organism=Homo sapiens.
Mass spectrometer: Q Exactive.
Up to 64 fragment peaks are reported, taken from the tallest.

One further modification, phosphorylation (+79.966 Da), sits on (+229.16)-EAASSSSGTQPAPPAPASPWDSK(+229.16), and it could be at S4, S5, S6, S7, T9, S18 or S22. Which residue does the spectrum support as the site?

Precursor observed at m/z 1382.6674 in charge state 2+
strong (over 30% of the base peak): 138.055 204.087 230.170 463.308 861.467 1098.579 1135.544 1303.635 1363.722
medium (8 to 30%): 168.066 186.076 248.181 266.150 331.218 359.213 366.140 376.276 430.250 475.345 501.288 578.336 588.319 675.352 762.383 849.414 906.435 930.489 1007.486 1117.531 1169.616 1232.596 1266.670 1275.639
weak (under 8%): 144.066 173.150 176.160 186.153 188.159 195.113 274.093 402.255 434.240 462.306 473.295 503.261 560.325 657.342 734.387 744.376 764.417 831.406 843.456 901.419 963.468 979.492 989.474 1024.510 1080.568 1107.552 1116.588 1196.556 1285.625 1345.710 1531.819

The site is S18, and the peptide is written (+229.16)-EAASSSSGTQPAPPAPAS(+79.97)PWDSK(+229.16). When tested against y2+ at 463.308, y3+ at 578.336 and y5+ at 861.467, the placement at S18 holds and the placement at S22 does not. b9+ at 1007.486, b10+ at 1135.544 and b12+ at 1303.635 can be matched with the modification on S18, but not with it on T9. Placement on S18 fits b9+ at 1007.486, b10+ at 1135.544 and b12+ at 1303.635; placement on S7 does not.

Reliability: 0.99
Matched peaks: {"195.113": "int(PP)", "230.170": "tag ion", "266.150": "int(PAP)", "331.218": "a1+", "359.213": "b1+", "376.276": "y1+", "402.255": "a2+", "430.250": "b2+", "434.240": "int(PAPPA)", "463.308": "y2+", "473.295": "a3+", "501.288": "b3+", "560.325": "y3-H2O+", "578.336": "y3+", "588.319": "b4+", "657.342": "b5-H2O+", "675.352": "b5+", "734.387": "a6+", "744.376": "b6-H2O+", "762.383": "b6+", "764.417": "y4+", "831.406": "b7-H2O+", "843.456": "y5-H2O+", "849.414": "b7+", "861.467": "y5+", "906.435": "b8+", "930.489": "y6-H3PO4+", "979.492": "a9+", "989.474": "b9-H2O+", "1007.486": "b9+", "1098.579": "y8-H3PO4+", "1107.552": "a10+", "1117.531": "b10-H2O+", "1135.544": "b10+", "1169.616": "y9-H3PO4+", "1196.556": "y8+", "1232.596": "b11+", "1266.670": "y10-H3PO4+", "1275.639": "a12+", "1285.625": "b12-H2O+", "1303.635": "b12+", "1363.722": "y11-H3PO4+", "1531.819": "y13-H3PO4+"}